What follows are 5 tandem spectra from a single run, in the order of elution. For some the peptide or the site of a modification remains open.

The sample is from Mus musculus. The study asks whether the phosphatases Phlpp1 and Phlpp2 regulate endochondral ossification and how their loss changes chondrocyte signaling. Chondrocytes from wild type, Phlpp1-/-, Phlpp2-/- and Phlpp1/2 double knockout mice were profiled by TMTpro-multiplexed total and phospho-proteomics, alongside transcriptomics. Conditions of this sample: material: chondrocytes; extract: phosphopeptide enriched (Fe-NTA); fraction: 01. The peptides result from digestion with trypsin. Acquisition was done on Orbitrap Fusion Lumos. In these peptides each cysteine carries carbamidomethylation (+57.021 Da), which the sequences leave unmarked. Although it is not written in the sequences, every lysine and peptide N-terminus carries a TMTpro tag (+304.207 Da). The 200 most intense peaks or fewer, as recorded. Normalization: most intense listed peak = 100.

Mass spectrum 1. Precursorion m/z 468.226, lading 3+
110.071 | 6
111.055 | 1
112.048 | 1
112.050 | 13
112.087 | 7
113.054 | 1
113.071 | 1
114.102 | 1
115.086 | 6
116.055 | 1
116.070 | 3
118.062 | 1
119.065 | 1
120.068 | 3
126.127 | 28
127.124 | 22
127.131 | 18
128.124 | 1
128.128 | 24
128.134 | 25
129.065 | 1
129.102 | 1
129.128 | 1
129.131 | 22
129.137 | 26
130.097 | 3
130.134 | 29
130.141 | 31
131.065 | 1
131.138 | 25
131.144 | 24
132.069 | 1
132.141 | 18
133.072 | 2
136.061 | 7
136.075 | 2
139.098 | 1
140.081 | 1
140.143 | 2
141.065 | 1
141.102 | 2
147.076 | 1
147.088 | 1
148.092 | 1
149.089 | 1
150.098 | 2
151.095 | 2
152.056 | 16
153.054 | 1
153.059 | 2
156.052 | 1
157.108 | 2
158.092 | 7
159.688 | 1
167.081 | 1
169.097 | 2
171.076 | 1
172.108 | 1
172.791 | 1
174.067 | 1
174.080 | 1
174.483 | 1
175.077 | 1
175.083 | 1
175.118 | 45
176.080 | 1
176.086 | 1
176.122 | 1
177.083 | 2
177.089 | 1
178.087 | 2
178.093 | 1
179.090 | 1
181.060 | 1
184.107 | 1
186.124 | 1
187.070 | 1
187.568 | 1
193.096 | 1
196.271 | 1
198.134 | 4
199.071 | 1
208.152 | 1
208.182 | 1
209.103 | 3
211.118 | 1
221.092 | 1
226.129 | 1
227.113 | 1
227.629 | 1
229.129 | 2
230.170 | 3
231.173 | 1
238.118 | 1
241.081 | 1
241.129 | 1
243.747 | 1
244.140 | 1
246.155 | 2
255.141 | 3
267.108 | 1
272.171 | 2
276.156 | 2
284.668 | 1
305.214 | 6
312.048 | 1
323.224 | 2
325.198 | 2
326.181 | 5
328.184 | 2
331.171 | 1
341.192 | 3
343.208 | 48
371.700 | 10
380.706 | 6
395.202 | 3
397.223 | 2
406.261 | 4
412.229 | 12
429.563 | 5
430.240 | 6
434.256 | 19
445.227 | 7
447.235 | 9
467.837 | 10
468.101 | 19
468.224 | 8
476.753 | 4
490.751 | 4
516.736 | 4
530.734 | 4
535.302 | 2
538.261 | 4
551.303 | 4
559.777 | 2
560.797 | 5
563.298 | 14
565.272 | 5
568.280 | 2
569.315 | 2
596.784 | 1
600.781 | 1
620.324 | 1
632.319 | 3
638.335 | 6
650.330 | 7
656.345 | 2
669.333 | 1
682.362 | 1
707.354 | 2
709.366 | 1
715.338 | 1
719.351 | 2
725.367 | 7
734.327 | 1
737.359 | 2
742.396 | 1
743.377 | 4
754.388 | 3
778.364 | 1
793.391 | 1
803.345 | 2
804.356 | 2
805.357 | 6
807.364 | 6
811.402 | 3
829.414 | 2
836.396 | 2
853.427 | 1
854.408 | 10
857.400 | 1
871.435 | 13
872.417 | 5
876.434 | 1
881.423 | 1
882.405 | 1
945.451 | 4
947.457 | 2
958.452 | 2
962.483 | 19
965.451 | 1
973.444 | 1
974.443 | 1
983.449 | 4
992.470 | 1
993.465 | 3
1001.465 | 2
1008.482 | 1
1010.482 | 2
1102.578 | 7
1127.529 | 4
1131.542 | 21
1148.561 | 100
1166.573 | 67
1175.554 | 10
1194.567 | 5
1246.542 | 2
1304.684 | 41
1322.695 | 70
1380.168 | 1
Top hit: EESSRS[+79.9663]PAR, probability 0.80; else EESS[+79.9663]RSPAR, probability 0.20
The site of the modification is ambiguous.
Source protein: BAH and coiled-coil domain-containing protein 1 (Bahcc1, Q3UHR0) | Organism: Mus musculus
Fragment matches (top candidate): 112.087 (immonium R-NH3) | 126.127 (reporter) | 127.124 (reporter) | 127.131 (reporter) | 128.124 (reporter) | 128.128 (reporter) | 128.134 (reporter) | 129.128 (reporter) | 129.131 (reporter) | 129.137 (reporter) | 130.134 (reporter) | 130.141 (reporter) | 131.138 (reporter) | 131.144 (reporter) | 132.141 (reporter) | 157.108 (y(1)-H2O+) | 158.092 (y(1)-NH3+) | 172.108 (y(3)++) | 175.118 (y(1)+) | 176.122 (y(1)+ isotope) | 229.129 (y(2)-NH3+) | 246.155 (y(2)+) | 284.668 (y(5)-H3PO4++) | 305.214 (tag ion) | 325.198 (y(3)-H2O+) | 326.181 (y(3)-NH3+) | 328.184 (y(6)-H3PO4++) | 331.171 (int(SSR)) | 343.208 (y(3)+) | 371.700 (y(7)-H3PO4++) | 406.261 (a(1)+) | 412.229 (y(4)-H3PO4+) | 434.256 (b(1)+) | 447.235 (b(5)++) | 468.224 (parent+++) | 530.734 (b(6)++) | 535.302 (a(2)+) | 563.298 (b(2)+) | 632.319 (b(3)-H2O+) | 650.330 (b(3)+) | 709.366 (a(4)+) | 719.351 (b(4)-H2O+) | 737.359 (b(4)+) | 742.396 (y(7)-H3PO4+) | 871.435 (y(8)-H3PO4+) | 876.434 (b(5)-NH3+) | 962.483 (b(6)-H3PO4+)

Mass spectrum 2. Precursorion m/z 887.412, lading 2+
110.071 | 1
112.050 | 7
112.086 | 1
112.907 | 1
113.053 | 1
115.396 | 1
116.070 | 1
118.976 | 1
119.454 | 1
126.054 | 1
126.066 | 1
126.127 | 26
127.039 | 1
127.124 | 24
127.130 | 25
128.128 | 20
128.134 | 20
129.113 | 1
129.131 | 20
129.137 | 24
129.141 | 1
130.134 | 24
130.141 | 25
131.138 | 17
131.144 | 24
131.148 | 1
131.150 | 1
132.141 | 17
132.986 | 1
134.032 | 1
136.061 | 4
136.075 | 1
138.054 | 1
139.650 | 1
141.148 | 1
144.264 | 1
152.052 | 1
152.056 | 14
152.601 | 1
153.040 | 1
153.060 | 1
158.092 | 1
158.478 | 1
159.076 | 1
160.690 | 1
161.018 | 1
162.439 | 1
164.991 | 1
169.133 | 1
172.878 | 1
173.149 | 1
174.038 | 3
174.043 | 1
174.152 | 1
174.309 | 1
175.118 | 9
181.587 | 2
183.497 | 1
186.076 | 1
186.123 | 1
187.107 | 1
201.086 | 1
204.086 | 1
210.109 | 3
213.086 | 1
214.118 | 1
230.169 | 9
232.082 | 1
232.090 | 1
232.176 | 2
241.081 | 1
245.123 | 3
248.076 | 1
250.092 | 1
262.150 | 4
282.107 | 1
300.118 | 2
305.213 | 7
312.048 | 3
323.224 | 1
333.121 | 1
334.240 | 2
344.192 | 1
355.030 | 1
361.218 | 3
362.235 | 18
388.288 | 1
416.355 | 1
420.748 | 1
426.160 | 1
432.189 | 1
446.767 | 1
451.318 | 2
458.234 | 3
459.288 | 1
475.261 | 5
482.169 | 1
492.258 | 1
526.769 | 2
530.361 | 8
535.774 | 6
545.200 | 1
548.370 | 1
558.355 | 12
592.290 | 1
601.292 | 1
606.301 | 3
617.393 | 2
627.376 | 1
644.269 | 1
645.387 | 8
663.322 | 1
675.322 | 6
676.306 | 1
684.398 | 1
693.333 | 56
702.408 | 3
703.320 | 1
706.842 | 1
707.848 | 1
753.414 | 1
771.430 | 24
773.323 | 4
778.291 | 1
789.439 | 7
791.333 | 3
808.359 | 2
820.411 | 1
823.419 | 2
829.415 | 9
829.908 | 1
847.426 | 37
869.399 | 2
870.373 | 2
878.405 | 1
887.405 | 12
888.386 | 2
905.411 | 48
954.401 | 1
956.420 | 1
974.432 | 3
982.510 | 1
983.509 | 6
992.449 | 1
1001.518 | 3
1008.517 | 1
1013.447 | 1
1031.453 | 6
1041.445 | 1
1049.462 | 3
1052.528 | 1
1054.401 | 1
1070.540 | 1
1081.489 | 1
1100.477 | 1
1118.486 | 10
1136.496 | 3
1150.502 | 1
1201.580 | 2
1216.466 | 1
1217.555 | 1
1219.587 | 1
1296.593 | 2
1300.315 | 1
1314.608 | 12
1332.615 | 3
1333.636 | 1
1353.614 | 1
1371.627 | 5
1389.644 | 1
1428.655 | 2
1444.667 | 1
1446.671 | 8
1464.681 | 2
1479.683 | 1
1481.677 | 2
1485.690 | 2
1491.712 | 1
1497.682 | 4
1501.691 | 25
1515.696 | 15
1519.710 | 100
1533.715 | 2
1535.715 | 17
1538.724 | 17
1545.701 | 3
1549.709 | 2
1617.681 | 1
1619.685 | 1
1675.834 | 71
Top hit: GPVSGS[+79.9663]PDSMNVSR, probability 0.99
Chemical formula: C63[13C]7H118N19[15N]2O28PS | Monoisotopic mass: 1772.8089 Da | Source protein: Inhibitor of nuclear factor kappa-B kinase subunit beta (Ikbkb, O88351) | Organism: Mus musculus
Fragment matches: 112.086 (immonium R-NH3) | 126.127 (reporter) | 127.124 (reporter) | 127.130 (reporter) | 128.128 (reporter) | 128.134 (reporter) | 129.113 (immonium R) | 129.131 (reporter) | 129.137 (reporter) | 129.141 (reporter) | 130.134 (reporter) | 130.141 (reporter) | 131.138 (reporter) | 131.144 (reporter) | 131.148 (reporter) | 131.150 (reporter) | 132.141 (reporter) | 158.092 (y(1)-NH3+) | 175.118 (y(1)+) | 245.123 (y(2)-NH3+) | 262.150 (y(2)+) | 282.107 (int(PDS-H2O)) | 300.118 (int(PDS)) | 305.213 (tag ion) | 333.121 (int(SMN)) | 334.240 (a(1)+) | 344.192 (y(3)-NH3+) | 361.218 (y(3)+) | 362.235 (b(1)+) | 432.189 (int(SMNV)) | 458.234 (y(4)-NH3+) | 459.288 (b(2)+) | 475.261 (y(4)+) | 530.361 (a(3)+) | 545.200 (int(PDSMN)) | 558.355 (b(3)+) | 606.301 (y(5)+) | 617.393 (a(4)+) | 627.376 (b(4)-H2O+) | 644.269 (int(PDSMNV)) | 645.387 (b(4)+) | 675.322 (y(6)-H2O+) | 676.306 (y(6)-NH3+) | 684.398 (b(5)-H2O+) | 693.333 (y(6)+) | 702.408 (b(5)+) | 771.430 (b(6)-H3PO4+) | 791.333 (y(7)-NH3+) | 808.359 (y(7)+) | 869.399 (b(6)+) | 878.405 (parent-H2O++) | 887.405 (parent++) | 905.411 (y(8)+) | 974.432 (y(9)-H3PO4+) | 983.509 (b(8)-H3PO4+) | 1031.453 (y(10)-H3PO4+) | 1054.401 (y(9)-H2O+) | 1070.540 (b(9)-H3PO4+) | 1081.489 (b(8)+) | 1118.486 (y(11)-H3PO4+) | 1150.502 (b(9)-H2O+) | 1201.580 (b(10)-H3PO4+) | 1216.466 (y(11)+) | 1217.555 (y(12)-H3PO4+) | 1314.608 (y(13)-H3PO4+)

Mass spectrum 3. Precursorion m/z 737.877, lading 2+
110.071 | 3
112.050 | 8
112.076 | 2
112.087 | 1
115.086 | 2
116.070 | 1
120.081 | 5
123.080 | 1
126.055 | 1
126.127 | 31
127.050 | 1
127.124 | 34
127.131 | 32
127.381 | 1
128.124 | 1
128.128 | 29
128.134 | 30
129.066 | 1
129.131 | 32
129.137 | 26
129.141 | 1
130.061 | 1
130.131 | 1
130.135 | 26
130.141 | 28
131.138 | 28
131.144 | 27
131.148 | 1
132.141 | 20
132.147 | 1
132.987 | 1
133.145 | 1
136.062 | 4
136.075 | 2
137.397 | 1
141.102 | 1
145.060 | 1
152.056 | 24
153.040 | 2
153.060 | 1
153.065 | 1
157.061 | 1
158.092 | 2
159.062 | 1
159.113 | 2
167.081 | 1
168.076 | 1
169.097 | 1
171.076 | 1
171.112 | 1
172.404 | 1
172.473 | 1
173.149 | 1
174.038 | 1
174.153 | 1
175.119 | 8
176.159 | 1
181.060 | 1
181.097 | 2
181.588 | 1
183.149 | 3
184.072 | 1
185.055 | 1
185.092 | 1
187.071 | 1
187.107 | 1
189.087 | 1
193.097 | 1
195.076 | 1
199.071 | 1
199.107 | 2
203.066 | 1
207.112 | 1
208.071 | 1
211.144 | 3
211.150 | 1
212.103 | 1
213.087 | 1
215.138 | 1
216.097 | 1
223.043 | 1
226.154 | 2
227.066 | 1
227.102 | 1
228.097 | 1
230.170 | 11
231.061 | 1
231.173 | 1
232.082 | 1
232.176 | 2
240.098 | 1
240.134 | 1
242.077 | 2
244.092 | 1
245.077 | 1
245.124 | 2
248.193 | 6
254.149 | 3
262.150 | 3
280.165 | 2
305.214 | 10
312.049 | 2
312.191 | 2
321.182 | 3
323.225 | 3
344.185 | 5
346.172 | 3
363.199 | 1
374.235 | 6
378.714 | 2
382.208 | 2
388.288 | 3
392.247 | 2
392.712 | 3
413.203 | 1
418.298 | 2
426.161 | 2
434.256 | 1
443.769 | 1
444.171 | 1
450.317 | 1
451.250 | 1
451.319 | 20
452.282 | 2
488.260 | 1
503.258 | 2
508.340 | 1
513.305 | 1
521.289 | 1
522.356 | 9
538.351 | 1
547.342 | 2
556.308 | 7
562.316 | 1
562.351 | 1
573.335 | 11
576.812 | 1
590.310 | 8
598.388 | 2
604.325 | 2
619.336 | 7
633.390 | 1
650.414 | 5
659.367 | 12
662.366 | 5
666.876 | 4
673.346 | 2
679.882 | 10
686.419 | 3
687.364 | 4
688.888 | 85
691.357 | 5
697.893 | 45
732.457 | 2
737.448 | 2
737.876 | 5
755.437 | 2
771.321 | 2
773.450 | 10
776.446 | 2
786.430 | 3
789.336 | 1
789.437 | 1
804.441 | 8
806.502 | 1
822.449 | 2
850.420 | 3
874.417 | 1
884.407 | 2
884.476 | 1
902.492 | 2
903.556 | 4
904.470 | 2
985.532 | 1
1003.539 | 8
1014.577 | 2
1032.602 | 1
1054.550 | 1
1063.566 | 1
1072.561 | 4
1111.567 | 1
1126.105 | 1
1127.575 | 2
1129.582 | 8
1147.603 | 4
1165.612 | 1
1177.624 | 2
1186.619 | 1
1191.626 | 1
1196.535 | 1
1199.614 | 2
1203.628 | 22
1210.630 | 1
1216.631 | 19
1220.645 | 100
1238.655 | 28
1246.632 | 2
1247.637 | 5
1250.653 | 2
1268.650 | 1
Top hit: S[+79.9663]TESLPLTSR, probability 0.90; else ST[+79.9663]ESLPLTSR, probability 0.05
The site of the modification is ambiguous.
Chemical formula: C53[13C]7H105N14[15N]2O24P | Monoisotopic mass: 1473.7401 Da | Source protein: Rho guanine nucleotide exchange factor 5 (Arhgef5, E9Q7D5) | Organism: Mus musculus
Fragment matches (top candidate): 112.087 (immonium R-NH3) | 126.127 (reporter) | 127.124 (reporter) | 127.131 (reporter) | 128.124 (reporter) | 128.128 (reporter) | 128.134 (reporter) | 129.131 (reporter) | 129.137 (reporter) | 129.141 (reporter) | 130.131 (reporter) | 130.135 (reporter) | 130.141 (reporter) | 131.138 (reporter) | 131.144 (reporter) | 131.148 (reporter) | 132.141 (reporter) | 132.147 (reporter) | 133.145 (reporter) | 158.092 (y(1)-NH3+) | 175.119 (y(1)+) | 245.124 (y(2)-NH3+) | 262.150 (y(2)+) | 305.214 (tag ion) | 312.191 (int(PLT)) | 346.172 (y(3)-NH3+) | 363.199 (y(3)+) | 378.714 (y(7)-NH3++) | 556.308 (y(5)-NH3+) | 573.335 (y(5)+) | 604.325 (b(3)-H3PO4+) | 686.419 (y(6)+) | 688.888 (parent-H3PO4++) | 691.357 (b(4)-H3PO4+) | 737.876 (parent++) | 755.437 (y(7)-H2O+) | 771.321 (b(4)-H2O+) | 773.450 (y(7)+) | 789.336 (b(4)+) | 804.441 (b(5)-H3PO4+) | 884.407 (b(5)-H2O+) | 884.476 (y(8)-H2O+) | 902.492 (y(8)+) | 985.532 (y(9)-H2O+) | 1003.539 (y(9)+) | 1014.577 (b(7)-H3PO4+)

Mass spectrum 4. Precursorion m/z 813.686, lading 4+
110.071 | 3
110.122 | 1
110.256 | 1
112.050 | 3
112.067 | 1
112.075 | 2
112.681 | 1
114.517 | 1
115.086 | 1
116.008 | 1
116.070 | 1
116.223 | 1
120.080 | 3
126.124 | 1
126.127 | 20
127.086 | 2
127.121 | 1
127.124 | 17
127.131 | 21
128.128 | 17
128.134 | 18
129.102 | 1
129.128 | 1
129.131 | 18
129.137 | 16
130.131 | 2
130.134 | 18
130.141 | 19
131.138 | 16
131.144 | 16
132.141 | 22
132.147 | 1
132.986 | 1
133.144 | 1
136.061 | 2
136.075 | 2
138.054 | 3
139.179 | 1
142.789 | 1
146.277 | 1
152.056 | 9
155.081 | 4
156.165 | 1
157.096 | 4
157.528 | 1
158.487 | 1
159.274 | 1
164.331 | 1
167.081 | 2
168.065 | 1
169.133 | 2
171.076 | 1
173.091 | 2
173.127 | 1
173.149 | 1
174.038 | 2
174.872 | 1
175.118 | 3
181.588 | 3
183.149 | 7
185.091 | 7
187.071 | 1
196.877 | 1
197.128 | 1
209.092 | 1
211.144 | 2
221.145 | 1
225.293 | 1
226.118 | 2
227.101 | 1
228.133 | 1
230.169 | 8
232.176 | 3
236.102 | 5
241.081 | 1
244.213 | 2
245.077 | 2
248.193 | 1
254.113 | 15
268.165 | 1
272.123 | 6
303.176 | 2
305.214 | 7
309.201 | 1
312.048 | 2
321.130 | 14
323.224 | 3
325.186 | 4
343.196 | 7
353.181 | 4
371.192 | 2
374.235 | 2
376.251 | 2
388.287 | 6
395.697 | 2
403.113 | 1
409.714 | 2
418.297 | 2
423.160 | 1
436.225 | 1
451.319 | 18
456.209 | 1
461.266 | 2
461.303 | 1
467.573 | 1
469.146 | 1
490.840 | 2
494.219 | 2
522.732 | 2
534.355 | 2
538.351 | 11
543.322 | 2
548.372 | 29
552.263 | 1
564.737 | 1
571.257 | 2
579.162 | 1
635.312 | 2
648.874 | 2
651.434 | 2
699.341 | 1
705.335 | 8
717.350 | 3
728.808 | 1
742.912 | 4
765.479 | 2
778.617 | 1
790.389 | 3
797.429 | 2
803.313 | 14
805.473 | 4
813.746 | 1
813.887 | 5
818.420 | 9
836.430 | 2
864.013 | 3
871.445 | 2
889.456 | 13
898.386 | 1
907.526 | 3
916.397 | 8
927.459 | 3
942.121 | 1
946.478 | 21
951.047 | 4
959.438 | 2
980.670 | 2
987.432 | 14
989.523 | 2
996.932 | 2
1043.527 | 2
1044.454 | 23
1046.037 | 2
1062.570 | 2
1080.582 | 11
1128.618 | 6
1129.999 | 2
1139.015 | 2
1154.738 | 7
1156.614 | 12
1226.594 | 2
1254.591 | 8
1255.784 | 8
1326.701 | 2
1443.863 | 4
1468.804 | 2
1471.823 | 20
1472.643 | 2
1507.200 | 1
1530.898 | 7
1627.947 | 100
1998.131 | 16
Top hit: S[+79.9663]SEDLAGPLPSSVPSSTTSSKPK, probability 0.75; else SS[+79.9663]EDLAGPLPSSVPSSTTSSKPK, probability 0.25
The site of the modification is ambiguous.
Source protein: SH2B adapter protein 1 (Sh2b1, Q91ZM2) | Organism: Mus musculus
Fragment matches (top candidate): 126.124 (reporter) | 126.127 (reporter) | 127.086 (int(GP-CO)) | 127.121 (reporter) | 127.124 (reporter) | 127.131 (reporter) | 128.128 (reporter) | 128.134 (reporter) | 129.128 (reporter) | 129.131 (reporter) | 129.137 (reporter) | 130.131 (reporter) | 130.134 (reporter) | 130.141 (reporter) | 131.138 (reporter) | 131.144 (reporter) | 132.141 (reporter) | 132.147 (reporter) | 133.144 (reporter) | 155.081 (int(GP)) | 157.096 (int(PS-CO)) | 167.081 (int(PS-H2O)) | 169.133 (int(VP-CO)) | 183.149 (int(PL-CO)) | 185.091 (int(PS)) | 197.128 (int(VP)) | 211.144 (int(PL)) | 226.118 (int(AGP)) | 245.077 (int(ED)) | 254.113 (int(PSS-H2O)) | 268.165 (int(GPL)) | 272.123 (int(PSS)) | 305.214 (tag ion) | 371.192 (int(PSSV)) | 451.319 (y(1)+) | 461.266 (b(2)-H3PO4+) | 490.840 (y(3)++) | 534.355 (y(4)++) | 543.322 (y(10)+++) | 548.372 (y(2)+) | 705.335 (b(4)-H3PO4+) | 803.313 (b(4)+) | 805.473 (y(10)-H2O++) | 818.420 (b(5)-H3PO4+) | 864.013 (y(11)++) | 889.456 (b(6)-H3PO4+) | 898.386 (b(5)-H2O+) | 907.526 (y(12)++) | 916.397 (b(5)+) | 946.478 (b(7)-H3PO4+) | 951.047 (y(13)++) | 959.438 (a(6)+) | 980.670 (y(3)+) | 987.432 (b(6)+) | 1043.527 (b(8)-H3PO4+) | 1044.454 (b(7)+) | 1154.738 (y(5)+) | 1156.614 (b(9)-H3PO4+) | 1226.594 (a(9)+) | 1254.591 (b(9)+) | 1255.784 (y(6)+) | 1443.863 (y(8)+) | 1530.898 (y(9)+) | 1627.947 (y(10)+) | 1998.131 (y(14)+)

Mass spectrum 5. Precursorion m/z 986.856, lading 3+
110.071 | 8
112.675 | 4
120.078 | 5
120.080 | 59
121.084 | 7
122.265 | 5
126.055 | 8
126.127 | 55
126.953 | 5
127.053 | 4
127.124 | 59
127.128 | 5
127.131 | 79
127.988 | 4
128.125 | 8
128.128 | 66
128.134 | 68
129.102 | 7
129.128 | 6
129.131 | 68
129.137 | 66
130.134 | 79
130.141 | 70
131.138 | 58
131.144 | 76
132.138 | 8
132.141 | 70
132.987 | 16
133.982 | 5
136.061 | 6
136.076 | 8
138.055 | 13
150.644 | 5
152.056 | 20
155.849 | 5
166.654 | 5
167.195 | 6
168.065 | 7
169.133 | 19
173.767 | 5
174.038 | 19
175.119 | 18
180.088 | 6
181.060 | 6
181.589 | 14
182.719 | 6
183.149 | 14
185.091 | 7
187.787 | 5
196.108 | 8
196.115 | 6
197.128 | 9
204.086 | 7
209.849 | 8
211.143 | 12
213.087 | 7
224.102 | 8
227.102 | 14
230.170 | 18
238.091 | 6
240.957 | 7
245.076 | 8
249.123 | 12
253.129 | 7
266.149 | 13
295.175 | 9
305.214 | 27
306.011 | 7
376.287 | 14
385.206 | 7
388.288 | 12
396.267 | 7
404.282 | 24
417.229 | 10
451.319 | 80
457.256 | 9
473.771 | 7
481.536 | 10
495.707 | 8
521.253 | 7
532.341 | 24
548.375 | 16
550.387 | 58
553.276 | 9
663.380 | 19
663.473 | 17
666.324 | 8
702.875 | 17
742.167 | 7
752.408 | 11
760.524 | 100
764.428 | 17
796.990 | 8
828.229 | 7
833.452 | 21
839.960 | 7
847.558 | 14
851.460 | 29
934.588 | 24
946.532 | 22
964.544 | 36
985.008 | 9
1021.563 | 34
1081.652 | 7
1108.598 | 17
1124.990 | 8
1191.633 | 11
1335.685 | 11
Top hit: VQMTSLGSTGS[+79.9663]PVFTFSSPIVK, probability 0.80; else VQMTSLGSTGSPVFT[+79.9663]FSSPIVK, probability 0.10; else VQMTSLGST[+79.9663]GSPVFTFSSPIVK, probability 0.05
The site of the modification is ambiguous.
Source protein: Nuclear pore complex protein Nup153 (Nup153, E9Q3G8) | Organism: Mus musculus
Fragment matches (top candidate): 120.080 (immonium F) | 121.084 (immonium F isotope) | 126.127 (reporter) | 127.124 (reporter) | 127.128 (reporter) | 127.131 (reporter) | 128.125 (reporter) | 128.128 (reporter) | 128.134 (reporter) | 129.128 (reporter) | 129.131 (reporter) | 129.137 (reporter) | 130.134 (reporter) | 130.141 (reporter) | 131.138 (reporter) | 131.144 (reporter) | 132.138 (reporter) | 132.141 (reporter) | 169.133 (int(PV-CO)) | 183.149 (int(PI-CO)) | 185.091 (int(SP)) | 197.128 (int(PV)) | 211.143 (int(PI)) | 249.123 (int(FT)) | 305.214 (tag ion) | 376.287 (a(1)+) | 385.206 (int(SSPI)) | 404.282 (b(1)+) | 451.319 (y(1)+) | 532.341 (b(2)+) | 550.387 (y(2)+) | 663.380 (b(3)+) | 663.473 (y(3)+) | 760.524 (y(4)+) | 764.428 (b(4)+) | 833.452 (b(5)-H2O+) | 847.558 (y(5)+) | 851.460 (b(5)+) | 934.588 (y(6)+) | 946.532 (b(6)-H2O+) | 964.544 (b(6)+) | 1021.563 (b(7)+) | 1081.652 (y(7)+) | 1108.598 (b(8)+) | 1191.633 (b(9)-H2O+) | 1335.685 (b(11)-H3PO4+)